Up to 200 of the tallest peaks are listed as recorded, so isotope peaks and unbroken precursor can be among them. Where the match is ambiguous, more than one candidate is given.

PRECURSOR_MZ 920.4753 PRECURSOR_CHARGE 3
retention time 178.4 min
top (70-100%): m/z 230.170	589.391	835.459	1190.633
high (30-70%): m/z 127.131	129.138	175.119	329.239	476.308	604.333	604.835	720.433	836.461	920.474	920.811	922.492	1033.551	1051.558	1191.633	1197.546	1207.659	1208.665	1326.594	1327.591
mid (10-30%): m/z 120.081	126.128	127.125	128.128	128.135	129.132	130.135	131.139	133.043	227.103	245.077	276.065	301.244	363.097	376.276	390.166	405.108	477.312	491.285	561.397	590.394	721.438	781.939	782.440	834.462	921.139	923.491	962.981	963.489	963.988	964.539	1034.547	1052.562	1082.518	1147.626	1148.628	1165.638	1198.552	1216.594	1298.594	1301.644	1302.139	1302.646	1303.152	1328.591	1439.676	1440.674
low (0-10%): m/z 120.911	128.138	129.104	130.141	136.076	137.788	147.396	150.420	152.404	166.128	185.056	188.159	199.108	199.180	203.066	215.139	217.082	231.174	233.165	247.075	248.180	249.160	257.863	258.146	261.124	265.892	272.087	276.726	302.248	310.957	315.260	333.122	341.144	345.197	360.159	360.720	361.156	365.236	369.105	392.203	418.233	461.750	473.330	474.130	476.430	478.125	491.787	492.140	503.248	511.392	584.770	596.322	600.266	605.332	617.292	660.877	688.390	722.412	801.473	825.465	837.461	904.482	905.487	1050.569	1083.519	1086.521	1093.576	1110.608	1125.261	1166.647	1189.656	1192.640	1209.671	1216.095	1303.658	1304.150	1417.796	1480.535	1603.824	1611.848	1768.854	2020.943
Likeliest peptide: [+229.1629]-VFIMDSC[+57.0215]DELIPEYLNFIRGV
Estimated probability: 90%
Formula: C123[13C]4H196N27[15N]O36S2 | Monoisotopic mass: 2758.3913 Da | Share of listed intensity explained: 77% | Taxon: Homo sapiens | Order not fixed by the main ion series: Y14-V21
Ions assigned:
491.29,y8++
1110.61,y9
1207.66,y10
604.33,y10++
660.88,y11++
781.94,y13++
962.98,y16++
1216.10,y20++
329.24,b1
476.31,b2
589.39,b3
720.43,b4
835.46,b5
922.49,b6
1082.52,b7
1197.55,b8
1326.59,b9
1439.68,b10
688.39,y6-NH3
801.47,y7-NH3
964.54,y8-NH3
1093.58,y9-NH3
1189.66,y10-H2O
1190.63,y10-NH3
904.48,b6-H2O
301.24,a1
561.40,a3
1298.59,a9
920.47,parent+++
185.06,int. DS-H2O
199.11,int. PE-CO
203.07,int. DS
217.08,int. DE-CO
227.10,int. PE
245.08,int. DE
247.08,int. MD
276.07,int. C[+57.0215]D
360.16,int. IMD
363.10,int. DSC[+57.0215]
390.17,int. PEY
392.20,int. FIM
405.11,int. C[+57.0215]DE
478.13,int. DSC[+57.0215]D
492.14,int. SC[+57.0215]DE
503.25,int. IPEY
617.29,int. PEYLN
120.08,immonium F
133.04,immonium C(cam)
136.08,immonium Y
230.17,cleaved tag
126.13,reporter ion
127.13,reporter ion
127.13,reporter ion
128.13,reporter ion
128.14,reporter ion
128.14,reporter ion
129.13,reporter ion
129.14,reporter ion
130.14,reporter ion
130.14,reporter ion
131.14,reporter ion
231.17,cleaved tag isotope
302.25,a1 isotope
477.31,b2 isotope
491.79,y8++ isotope
590.39,b3 isotope
604.84,y10++ isotope
605.33,y10++ 2nd isotope
721.44,b4 isotope
782.44,y13++ isotope
836.46,b5 isotope
837.46,b5 2nd isotope
905.49,b6-H2O isotope
920.81,parent+++ isotope
921.14,parent+++ 2nd isotope
923.49,b6 isotope
963.49,y16++ isotope
963.99,y16++ 2nd isotope
1083.52,b7 isotope
1191.63,y10-NH3 isotope
1192.64,y10-NH3 2nd isotope
1198.55,b8 isotope
1208.67,y10 isotope
1209.67,y10 2nd isotope
1216.59,y20++ isotope
1327.59,b9 isotope
1328.59,b9 2nd isotope
1440.67,b10 isotope

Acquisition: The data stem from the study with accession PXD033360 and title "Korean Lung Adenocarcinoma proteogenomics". The biological material was derived from Homo sapiens. The digestion used trypsin. Instrument: Q Exactive, HCD.